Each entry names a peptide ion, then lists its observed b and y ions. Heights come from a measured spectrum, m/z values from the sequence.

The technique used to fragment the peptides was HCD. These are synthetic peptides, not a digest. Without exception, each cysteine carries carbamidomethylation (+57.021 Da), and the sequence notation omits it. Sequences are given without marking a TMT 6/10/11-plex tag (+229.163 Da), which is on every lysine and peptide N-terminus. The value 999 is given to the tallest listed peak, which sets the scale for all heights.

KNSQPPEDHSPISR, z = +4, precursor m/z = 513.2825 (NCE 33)
175.119:70 <y1> | 236.648:100 <y4++> | 262.151:30 <y2> | 280.164:30 <y5++> | 294.218:20 <b1++> | 348.693:130 <y6++> | 351.239:30 <b2++> | 375.235:50 <y3> | 394.755:60 <b3++> | 406.206:110 <y7++> |
458.784:679 <b4++> | 472.288:999 <y4> | 497.937:450 <b9+++> | 507.311:60 <b5++> | 519.254:20 <y9++> | 526.947:380 <b10+++> | 559.320:480 <y5> | 567.781:80 <y10++> | 620.359:260 <b7++> | 626.004:30 <b13+++> |
677.872:839 <b8++> | 696.379:60 <y6> | 746.401:30 <b9++> | 789.917:20 <b10++> | 811.406:20 <y7> | 916.562:70 <b4> | 940.448:10 <y8> | 1037.501:20 <y9>

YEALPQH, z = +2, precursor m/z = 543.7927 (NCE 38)
156.077:999 <y1> | 284.135:30 <y2> | 381.188:160 <y3> | 393.234:80 <b1> | 494.272:40 <y4> | 522.276:230 <b2> | 565.309:90 <y5> | 593.313:619 <b3> | 706.397:450 <b4> | 931.509:20 <b6>

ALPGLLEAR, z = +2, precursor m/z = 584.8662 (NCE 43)
175.119:509 <y1> | 246.156:929 <y2> | 301.207:999 <b1> | 375.199:40 <y3> | 378.224:10 <y7++> | 414.291:609 <b2> | 488.283:40 <y4> | 568.366:410 <b4> | 601.367:20 <y5> | 658.388:70 <y6> |
681.450:470 <b5> | 755.441:430 <y7> | 794.534:110 <b6> | 868.525:110 <y8> | 923.576:80 <b7>

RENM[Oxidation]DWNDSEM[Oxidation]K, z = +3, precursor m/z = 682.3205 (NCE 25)
258.161:40 <b2++> | 315.182:20 <b3++> | 326.681:10 <y3++> | 370.197:20 <y4++> | 376.276:70 <y1> | 388.700:20 <b4++> | 427.710:20 <y5++> | 446.213:999 <b5++> | 484.731:20 <y6++> | 515.314:10 <b2> |
523.311:100 <y2> | 539.253:70 <b6++> | 577.771:20 <y7++> | 596.274:100 <b7++> | 653.788:979 <b8++> | 697.304:80 <b9++> | 739.386:420 <y4> | 761.825:150 <b10++> | 765.824:20 <y10++> | 835.343:30 <b11++> |
854.413:60 <y5> | 891.419:20 <b5> | 968.456:50 <y6> | 1077.499:10 <b6> | 1154.535:270 <y7>

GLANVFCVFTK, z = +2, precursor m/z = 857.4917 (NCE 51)
287.192:989 <b1> | 376.276:190 <y1> | 400.276:739 <b2> | 471.313:569 <b3> | 477.323:110 <y2> | 585.356:999 <b4> | 624.392:60 <y3> | 684.424:190 <b5> | 831.493:60 <b6> | 883.491:10 <y5> |
991.523:10 <b7>